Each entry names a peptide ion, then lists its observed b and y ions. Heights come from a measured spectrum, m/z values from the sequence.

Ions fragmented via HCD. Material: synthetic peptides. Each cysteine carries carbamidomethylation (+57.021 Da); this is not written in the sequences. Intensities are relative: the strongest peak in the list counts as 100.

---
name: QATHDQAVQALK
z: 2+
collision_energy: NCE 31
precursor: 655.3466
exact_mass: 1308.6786
msms:
  147.113: 100  # y1
  200.103: 15  # b2
  260.197: 18  # y2
  301.151: 15  # b3
  315.203: 21  # y6^2
  331.234: 21  # y3
  426.204: 11  # b8^2
  459.293: 12  # y4
  490.233: 14  # b9^2
  505.275: 19  # y9^2
  525.752: 2  # b10^2
  553.237: 18  # b5
  555.799: 12  # y10^2
  558.361: 3  # y5
  629.398: 8  # y6
  681.295: 5  # b6
  752.332: 10  # b7
  757.457: 25  # y7
  851.401: 7  # b8
  872.484: 15  # y8
  1009.543: 12  # y9
  1050.496: 6  # b10
  1181.627: 2  # y11

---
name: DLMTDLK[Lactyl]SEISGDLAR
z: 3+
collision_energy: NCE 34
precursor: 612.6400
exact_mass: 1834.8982
msms:
  175.119: 28  # y1
  229.118: 36  # b2
  246.156: 4  # y2
  266.148: 2  # y5^2
  309.664: 3  # y6^2
  359.240: 23  # y3
  360.159: 6  # b3
  366.206: 1  # y7^2
  461.206: 8  # b4
  474.267: 8  # y4
  531.289: 39  # y5
  576.233: 4  # b5
  618.321: 100  # y6
  689.317: 8  # b6
  731.405: 36  # y7
  860.447: 15  # y8
  889.434: 5  # b7
  947.479: 49  # y9
  976.466: 2  # b8
  1147.595: 8  # y10
  1260.679: 2  # y11
  1375.706: 2  # y12

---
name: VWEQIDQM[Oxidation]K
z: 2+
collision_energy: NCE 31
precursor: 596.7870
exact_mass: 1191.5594
msms:
  147.113: 61  # y1
  269.121: 3  # y4^2
  286.155: 100  # b2
  389.692: 1  # y6^2
  415.198: 15  # b3
  422.207: 25  # y3
  537.234: 55  # y4
  543.256: 4  # b4
  650.318: 22  # y5
  778.376: 27  # y6
  899.426: 2  # b7
  907.419: 67  # y7
  1093.498: 9  # y8

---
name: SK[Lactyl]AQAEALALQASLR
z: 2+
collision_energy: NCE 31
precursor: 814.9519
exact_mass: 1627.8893
msms:
  175.119: 23  # y1
  288.155: 100  # b2
  288.203: 7  # y2
  359.193: 64  # b3
  375.235: 14  # y3
  436.230: 1  # b8^2
  446.272: 20  # y4
  487.251: 12  # b4
  558.288: 16  # b5
  574.331: 20  # y5
  671.378: 1  # y13^2
  687.331: 4  # b6
  687.415: 32  # y6
  758.368: 2  # b7
  758.452: 59  # y7
  871.452: 3  # b8
  871.536: 40  # y8
  942.489: 5  # b9
  942.573: 57  # y9
  1071.616: 47  # y10
  1142.653: 64  # y11
  1183.632: 1  # b11
  1254.669: 3  # b12
  1270.711: 31  # y12
  1341.749: 63  # y13

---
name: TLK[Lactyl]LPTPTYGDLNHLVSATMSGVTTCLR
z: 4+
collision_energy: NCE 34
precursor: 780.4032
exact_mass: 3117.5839
msms:
  175.119: 100  # y1
  215.139: 80  # b2
  288.203: 27  # y2
  325.668: 10  # y5^2
  806.419: 78  # y7
  816.913: 12  # y15^2

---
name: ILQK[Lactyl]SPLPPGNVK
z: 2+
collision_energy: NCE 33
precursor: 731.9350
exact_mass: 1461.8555
msms:
  147.113: 10  # y1
  227.175: 15  # b2
  246.181: 5  # y2
  355.234: 11  # b3
  417.246: 2  # y4
  514.298: 11  # y5
  555.350: 6  # b4
  611.351: 100  # y6
  642.382: 3  # b5
  724.435: 5  # y7
  739.435: 3  # b6
  821.488: 30  # y8
  908.520: 35  # y9
  1108.636: 13  # y10
  1236.695: 1  # y11

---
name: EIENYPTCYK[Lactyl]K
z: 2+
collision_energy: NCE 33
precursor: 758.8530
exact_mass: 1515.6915
msms:
  147.113: 66  # y1
  243.134: 70  # b2
  347.229: 100  # y2
  486.219: 16  # b4
  510.292: 54  # y3
  649.283: 19  # b5
  670.323: 17  # y4
  1145.530: 7  # y8

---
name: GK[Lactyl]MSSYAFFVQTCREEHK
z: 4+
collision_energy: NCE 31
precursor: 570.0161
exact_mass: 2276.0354
msms:
  147.113: 66  # y1
  207.111: 9  # y3^2
  258.145: 100  # b2
  363.660: 4  # b6^2
  389.185: 33  # b3
  399.179: 9  # b7^2
  413.214: 17  # y3
  429.698: 2  # y6^2
  517.917: 3  # y12^3
  542.257: 3  # y4
  563.249: 24  # b5
  622.283: 17  # b15^3
  630.293: 1  # y15^3
  665.298: 3  # b16^3
  698.358: 8  # y5
  710.334: 7  # b12^2
  726.313: 43  # b6
  740.854: 7  # y11^2
  797.350: 34  # b7
  944.418: 7  # b8
  944.936: 2  # y15^2
  959.436: 7  # y7
  1065.972: 1  # b17^2

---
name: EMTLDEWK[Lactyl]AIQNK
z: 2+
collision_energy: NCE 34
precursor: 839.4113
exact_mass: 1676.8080
msms:
  147.113: 27  # y1
  261.090: 46  # b2
  261.156: 71  # y2
  362.138: 34  # b3
  389.214: 70  # y3
  475.222: 2  # b4
  480.269: 2  # y7^2
  502.298: 67  # y4
  573.336: 100  # y5
  590.249: 5  # b5
  719.292: 4  # b6
  773.452: 68  # y6
  905.371: 3  # b7
  959.531: 55  # y7
  1088.573: 30  # y8
  1105.487: 4  # b8
  1176.524: 4  # b9
  1203.600: 62  # y9
  1316.684: 17  # y10
  1417.732: 15  # y11

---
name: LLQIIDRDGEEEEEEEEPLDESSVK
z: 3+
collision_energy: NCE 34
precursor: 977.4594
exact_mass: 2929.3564
msms:
  147.113: 10  # y1
  227.175: 19  # b2
  246.181: 5  # y2
  333.213: 10  # y3
  355.234: 44  # b3
  420.245: 24  # y4
  437.729: 13  # y8^2
  468.318: 11  # b4
  549.288: 22  # y5
  581.402: 1  # b5
  664.315: 23  # y6
  706.357: 2  # b12^2
  770.878: 2  # b13^2
  777.399: 9  # y7
  852.530: 4  # b7
  874.452: 100  # y8
  967.557: 7  # b8
  1003.494: 21  # y9
  1024.579: 4  # b9
  1117.975: 2  # y19^2
  1132.537: 17  # y10
  1153.621: 14  # b10
  1175.488: 3  # y20^2
  1232.030: 5  # y21^2
  1261.579: 12  # y11
  1282.664: 15  # b11
  1288.572: 6  # y22^2
  1299.583: 2  # b22^2
  1352.601: 3  # y23^2
  1390.622: 7  # y12
  1392.633: 2  # b24^2
  1409.143: 1  # y24^2
  1411.706: 14  # b12
  1519.665: 3  # y13
  1540.749: 11  # b13
  1669.792: 5  # b14
  1798.834: 2  # b15

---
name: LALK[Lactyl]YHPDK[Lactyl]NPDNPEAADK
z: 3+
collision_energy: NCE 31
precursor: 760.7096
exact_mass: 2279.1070
msms:
  147.113: 100  # y1
  185.128: 69  # b2
  262.140: 12  # y2
  298.213: 1  # b3
  315.658: 6  # y6^2
  333.177: 21  # y3
  404.214: 48  # y4
  430.193: 2  # y8^2
  478.720: 29  # y9^2
  498.329: 7  # b4
  533.257: 10  # y5
  630.309: 55  # y6
  662.848: 10  # b10^2
  741.839: 13  # y13^2
  744.352: 34  # y7
  798.451: 19  # b6
  810.368: 9  # y14^2
  859.379: 12  # y8
  891.900: 3  # y15^2
  938.957: 6  # b15^2
  956.432: 59  # y9
  991.958: 36  # y16^2
  1010.531: 30  # b8
  1048.500: 32  # y17^2
  1067.508: 4  # b18^2
  1070.475: 4  # y10
  1084.019: 49  # y18^2
  1210.647: 7  # b9
  1270.591: 7  # y11
  1324.690: 2  # b10
  1482.671: 20  # y13
  1536.769: 2  # b12